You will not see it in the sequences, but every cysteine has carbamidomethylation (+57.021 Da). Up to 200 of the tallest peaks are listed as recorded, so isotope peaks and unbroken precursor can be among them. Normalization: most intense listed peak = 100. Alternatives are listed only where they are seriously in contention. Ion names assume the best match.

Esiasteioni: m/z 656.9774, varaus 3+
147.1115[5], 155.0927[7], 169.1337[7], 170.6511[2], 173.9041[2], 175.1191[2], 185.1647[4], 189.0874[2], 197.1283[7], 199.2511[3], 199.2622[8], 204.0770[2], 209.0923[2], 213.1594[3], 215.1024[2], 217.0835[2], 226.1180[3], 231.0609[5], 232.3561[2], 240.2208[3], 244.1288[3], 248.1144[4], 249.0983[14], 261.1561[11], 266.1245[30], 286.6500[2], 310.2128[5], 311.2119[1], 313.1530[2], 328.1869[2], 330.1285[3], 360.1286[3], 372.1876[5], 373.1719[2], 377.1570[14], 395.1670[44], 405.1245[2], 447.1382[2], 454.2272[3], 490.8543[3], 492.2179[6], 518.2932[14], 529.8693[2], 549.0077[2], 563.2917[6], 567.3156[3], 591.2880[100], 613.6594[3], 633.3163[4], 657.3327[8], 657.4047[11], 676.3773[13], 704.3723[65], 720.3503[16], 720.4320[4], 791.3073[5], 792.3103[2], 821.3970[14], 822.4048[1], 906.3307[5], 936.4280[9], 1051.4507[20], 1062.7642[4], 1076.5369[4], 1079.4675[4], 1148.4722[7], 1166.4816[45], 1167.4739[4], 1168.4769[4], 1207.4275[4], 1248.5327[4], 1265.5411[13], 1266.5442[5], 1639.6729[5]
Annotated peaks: 591.2880 (b5); 704.3723 (b6); 1166.4816 (y10); 395.1670 (b3); 266.1245 (b2); 1051.4507 (y9); 720.3503 (y6); 821.3970 (y7); 377.1570 (b3-H2O); 518.2932 (y4); 249.0983 (b2-NH3); 1265.5411 (y11); 676.3773 (a6); 261.1561 (y2); 936.4280 (y8); 197.1283 (internal-PV); 1148.4722 (y10-H2O); 169.1337 (internal-PV-CO); 492.2179 (b4); 563.2917 (a5); 310.2128 (internal-PVI); 372.1876 (y3-H2O); 231.0609 (internal-DD); 147.1115 (y1); 1266.5442 (y11 iso1); 185.1647 (internal-VI-CO); 633.3163 (y5); 1248.5327 (y11-NH3); 248.1144 (b2-H2O); 244.1288 (y2-NH3); 213.1594 (internal-VI); 454.2272 (internal-QEPV); 330.1285 (internal-VDD); 447.1382 (internal-DDDT); 373.1719 (y3-NH3); 189.0874 (internal-TS); 217.0835 (internal-DT); 328.1869 (internal-IVD); 215.1024 (internal-VD); 822.4048 (y7 iso1)
Suggested sequence: HQEPVIVDDDTSDKENK 0.99
PTMs: none
Monoisotopic mass: 1967.9072 Da
Bonds covered: 14 of 16
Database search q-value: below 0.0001
Measured neutral mass: 1967.910 Da
Order taken from the database: H1-Q2, K14-E15

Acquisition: Material from Schistosoma mansoni was analysed. Recorded for this sample: material: esophageal fragment; time: adult, 45 days after mouse infection. The enzyme used for digestion was trypsin.